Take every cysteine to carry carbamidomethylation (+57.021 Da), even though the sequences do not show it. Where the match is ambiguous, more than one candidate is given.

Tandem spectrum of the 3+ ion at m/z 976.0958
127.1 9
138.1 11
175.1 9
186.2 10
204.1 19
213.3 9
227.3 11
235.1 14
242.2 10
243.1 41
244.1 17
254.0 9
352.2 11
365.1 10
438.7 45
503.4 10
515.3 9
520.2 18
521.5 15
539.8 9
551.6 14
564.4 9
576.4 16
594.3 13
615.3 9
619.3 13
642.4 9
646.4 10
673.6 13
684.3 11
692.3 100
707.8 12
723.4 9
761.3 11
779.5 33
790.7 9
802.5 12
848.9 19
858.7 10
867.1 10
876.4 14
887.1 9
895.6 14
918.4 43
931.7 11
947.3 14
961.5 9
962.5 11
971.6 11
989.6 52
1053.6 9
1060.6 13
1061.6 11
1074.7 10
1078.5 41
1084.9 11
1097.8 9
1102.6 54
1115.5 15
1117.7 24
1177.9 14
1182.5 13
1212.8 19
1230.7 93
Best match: HPTPGSSDPLIQPSS[Phospho]PAVCPEPPSS[Phospho]PK (0.70) / HPTPGSSDPLIQPSS[Phospho]PAVCPEPPS[Phospho]SPK (0.15) / HPTPGSSDPLIQPS[Phospho]SPAVCPEPPSS[Phospho]PK (0.10)
Too few site-determining ions to place the modification firmly.
Ions assigned, taking the likeliest candidate: {"692.3": "y6", "1230.7": "b12", "1102.6": "b11", "989.6": "b10", "438.7": "b9^2", "918.4": "y8", "1078.5": "y9", "779.5": "b8", "1117.7": "b22-98^2", "848.9": "y15^2", "1212.8": "b12-18", "876.4": "b9", "235.1": "b2", "673.6": "y12^2", "761.3": "b8-18", "971.6": "b10-18", "227.3": "y2-17", "1074.7": "y19^2", "646.4": "b7-18", "539.8": "y9^2", "1053.6": "b20^2", "723.4": "y7-98"}

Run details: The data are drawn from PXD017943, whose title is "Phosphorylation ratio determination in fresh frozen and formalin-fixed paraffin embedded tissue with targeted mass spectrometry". Sample organism: Homo sapiens. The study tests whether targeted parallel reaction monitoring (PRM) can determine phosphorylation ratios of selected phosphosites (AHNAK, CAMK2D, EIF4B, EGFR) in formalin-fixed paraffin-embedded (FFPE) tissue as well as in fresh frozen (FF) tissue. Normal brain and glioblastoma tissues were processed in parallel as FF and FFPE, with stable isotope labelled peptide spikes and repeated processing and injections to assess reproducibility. The sample: material: fresh frozen brain tissue; clinical group: glioblastoma multiforme. The data come from Orbitrap Fusion Lumos. Fragment tolerance: 0.5 m/z.